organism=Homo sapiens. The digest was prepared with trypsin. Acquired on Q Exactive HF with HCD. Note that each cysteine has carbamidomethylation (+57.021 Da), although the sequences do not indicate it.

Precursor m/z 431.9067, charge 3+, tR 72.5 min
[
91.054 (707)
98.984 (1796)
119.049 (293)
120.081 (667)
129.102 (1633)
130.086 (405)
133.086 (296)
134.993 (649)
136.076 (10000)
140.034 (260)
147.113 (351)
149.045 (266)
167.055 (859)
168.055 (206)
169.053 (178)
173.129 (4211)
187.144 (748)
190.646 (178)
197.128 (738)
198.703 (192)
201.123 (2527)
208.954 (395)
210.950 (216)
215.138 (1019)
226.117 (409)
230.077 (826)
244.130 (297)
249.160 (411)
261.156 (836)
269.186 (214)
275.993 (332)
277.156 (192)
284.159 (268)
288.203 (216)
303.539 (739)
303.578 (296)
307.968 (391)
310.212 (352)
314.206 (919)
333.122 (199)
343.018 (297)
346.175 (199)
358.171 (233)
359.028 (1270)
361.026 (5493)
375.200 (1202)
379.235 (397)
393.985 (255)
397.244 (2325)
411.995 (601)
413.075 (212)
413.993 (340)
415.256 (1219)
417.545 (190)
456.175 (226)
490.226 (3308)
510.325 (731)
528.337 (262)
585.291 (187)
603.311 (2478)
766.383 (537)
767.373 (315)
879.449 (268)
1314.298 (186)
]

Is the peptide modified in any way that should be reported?
None.

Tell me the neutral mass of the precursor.
The neutral mass is 1292.698 Da, from (m/z − 1.00728) × 3.

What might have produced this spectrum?
SLLTLYLDNNK
Conf.: confident, 99%

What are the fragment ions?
{"129.102": "y1-H2O", "130.086": "y1-NH3", "136.076": "immonium Y", "147.113": "y1", "173.129": "a2", "187.144": "internal-LT-CO", "197.128": "internal-LT-H2O", "201.123": "b2", "215.138": "internal-LT", "230.077": "internal-DN", "244.130": "y2-NH3", "249.160": "internal-LY-CO", "261.156": "y2", "277.156": "internal-LY", "314.206": "b3", "358.171": "y3-NH3", "375.200": "y3", "397.244": "b4-H2O", "415.256": "b4", "490.226": "y4", "510.325": "b5-H2O", "528.337": "b5", "585.291": "y5-H2O", "603.311": "y5", "766.383": "y6", "879.449": "y7"}

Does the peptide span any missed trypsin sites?
Missed cleavages: none.

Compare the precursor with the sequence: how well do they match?
Theoretical m/z 431.9065; mass error +0.5 ppm.

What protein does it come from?
Lumican (LUM, P51884), residues 206 to 216.